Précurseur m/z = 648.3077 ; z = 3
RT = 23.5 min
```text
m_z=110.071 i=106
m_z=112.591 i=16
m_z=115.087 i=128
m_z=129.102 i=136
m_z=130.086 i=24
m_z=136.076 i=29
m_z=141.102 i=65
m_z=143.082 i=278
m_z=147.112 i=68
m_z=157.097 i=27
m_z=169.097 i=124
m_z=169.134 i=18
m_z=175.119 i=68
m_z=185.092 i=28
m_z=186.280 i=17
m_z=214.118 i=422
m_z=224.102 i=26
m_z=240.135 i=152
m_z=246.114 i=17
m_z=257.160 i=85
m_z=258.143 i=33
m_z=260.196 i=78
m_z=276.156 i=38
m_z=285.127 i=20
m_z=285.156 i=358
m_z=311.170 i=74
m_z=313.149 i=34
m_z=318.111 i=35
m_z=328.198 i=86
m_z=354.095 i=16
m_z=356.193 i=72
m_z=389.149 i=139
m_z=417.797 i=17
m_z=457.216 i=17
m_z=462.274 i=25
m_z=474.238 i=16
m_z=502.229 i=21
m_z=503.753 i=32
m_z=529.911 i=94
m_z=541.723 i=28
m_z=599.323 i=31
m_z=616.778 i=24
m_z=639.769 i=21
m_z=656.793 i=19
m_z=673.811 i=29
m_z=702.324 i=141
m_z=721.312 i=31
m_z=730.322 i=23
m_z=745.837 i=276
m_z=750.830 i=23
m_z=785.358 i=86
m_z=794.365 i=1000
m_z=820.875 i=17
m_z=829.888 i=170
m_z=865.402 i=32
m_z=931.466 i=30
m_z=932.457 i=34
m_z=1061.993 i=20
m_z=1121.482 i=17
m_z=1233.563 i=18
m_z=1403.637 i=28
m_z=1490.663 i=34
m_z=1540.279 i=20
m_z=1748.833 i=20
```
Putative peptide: AAAAAPSGGGGGGEEERLEEK (confidence 99%)
Monoisotopic mass: 1941.9028 Da
Precursor error: -0.8 ppm
Intensity explained: 78%
Bond coverage: 10 of 20
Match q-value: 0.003
Protein's organism: Homo sapiens
Precursor neutral mass: 1941.901 Da
Stretches of unproven order: G9-E14, E15-E19
Fragment matches:
- a(2), 115.087
- y(1)-H2O, 129.102
- y(1)-NH3, 130.086
- int. AP-CO, 141.102
- b(2), 143.082
- y(1), 147.112
- int. PS-CO, 157.097
- int. AP, 169.097
- int. PS, 185.092
- b(3), 214.118
- int. AAP, 240.135
- a(4), 257.160
- y(2)-H2O, 258.143
- y(2), 276.156
- b(4), 285.156
- int. AAAP, 311.170
- int. APSG, 313.149
- a(5), 328.198
- b(5), 356.193
- y(13) 2+, 673.811
- y(14) 2+, 702.324
- y(15) 2+, 745.837
- y(16)-H2O 2+, 785.358
- y(16) 2+, 794.365
- y(17)-H2O 2+, 820.875
- y(17) 2+, 829.888
- y(18) 2+, 865.402
- y(7), 932.457
- y(14), 1403.637
- y(15), 1490.663

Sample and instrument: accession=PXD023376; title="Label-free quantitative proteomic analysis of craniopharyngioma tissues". Species: Homo sapiens. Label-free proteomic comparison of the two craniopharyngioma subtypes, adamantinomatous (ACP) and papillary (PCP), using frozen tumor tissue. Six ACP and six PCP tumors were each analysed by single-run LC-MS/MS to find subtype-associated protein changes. Digest: trypsin. Instrument: Q Exactive Plus; fragmentation: HCD.